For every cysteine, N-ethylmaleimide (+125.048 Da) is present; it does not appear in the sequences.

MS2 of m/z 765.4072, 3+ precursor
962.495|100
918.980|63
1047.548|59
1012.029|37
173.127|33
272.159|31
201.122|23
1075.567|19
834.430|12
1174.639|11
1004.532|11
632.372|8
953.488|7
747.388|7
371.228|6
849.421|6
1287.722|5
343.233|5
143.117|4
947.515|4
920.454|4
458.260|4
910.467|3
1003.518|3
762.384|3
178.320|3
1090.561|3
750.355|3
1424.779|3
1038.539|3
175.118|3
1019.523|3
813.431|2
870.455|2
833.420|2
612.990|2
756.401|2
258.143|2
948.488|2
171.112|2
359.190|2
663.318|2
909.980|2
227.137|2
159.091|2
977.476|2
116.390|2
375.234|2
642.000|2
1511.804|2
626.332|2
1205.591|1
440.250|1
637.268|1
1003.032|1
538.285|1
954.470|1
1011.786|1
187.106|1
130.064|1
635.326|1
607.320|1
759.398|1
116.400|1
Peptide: SLAVSPNNSHLVAGLSDGSLSIR (confidence 99%)
Modifications: none
Molecular formula: C97H164N30O34
Monoisotopic mass: 2293.2026 Da
Precursor mass error: -1.2 ppm
Backbone bonds with an ion: 18 of 22
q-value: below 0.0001
Cleavage: one end was not made by the enzyme
Order not shown by the fragments: S1-L2, G18-L20, S21-I22
Fragment annotation:
962.495|100 y19(2+)
918.980|63 y18(2+)
1047.548|59 y21(2+)
1012.029|37 y20(2+)
173.127|33 a2
272.159|31 b3
201.122|23 b2
1075.567|19 y11
834.430|12 y8
1174.639|11 y12
1004.532|11 y10
632.372|8 y6
953.488|7 y19-18(2+)
747.388|7 y7
371.228|6 b4
849.421|6 ?
1287.722|5 y13
343.233|5 a4
143.117|4 internal AV-28
947.515|4 y9
920.454|4 ?
458.260|4 b5
910.467|3 y18-17(2+)
1003.518|3 y20-17(2+)
762.384|3 ?
178.320|3 ?
1090.561|3 ?
750.355|3 ?
1424.779|3 y14
1038.539|3 y21-18(2+)
175.118|3 y1
1019.523|3 ?
813.431|2 y16(2+)
870.455|2 y17(2+)
833.420|2 ?
612.990|2 ?
756.401|2 y15(2+)
258.143|2 internal AVS
948.488|2 ?
171.112|2 internal AV
359.190|2 ?
663.318|2 internal PNNSHL
909.980|2 y18-18(2+)
227.137|2 ?
159.091|2 ?
977.476|2 ?
116.390|2 ?
375.234|2 y3
642.000|2 ?
1511.804|2 y15
626.332|2 ?
1205.591|1 ?
440.250|1 b5-18
637.268|1 ?
1003.032|1 y20-18(2+)
538.285|1 y11(2+)
954.470|1 ?
1011.786|1 ?
187.106|1 internal VS
130.064|1 ?
635.326|1 ?
607.320|1 ?
759.398|1 p-18(3+)
116.400|1 ?

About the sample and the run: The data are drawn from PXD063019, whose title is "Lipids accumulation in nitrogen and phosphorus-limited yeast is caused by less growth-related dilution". The study's record names Yarrowia lipolytica and Rhodotorula toruloides. Sample conditions: strain: IFO0880; material: cells; method: label-free data-dependent acquisition, Orbitrap Fusion Lumos. The protein sample was treated with trypsin for digestion. Dissociation method: HCD.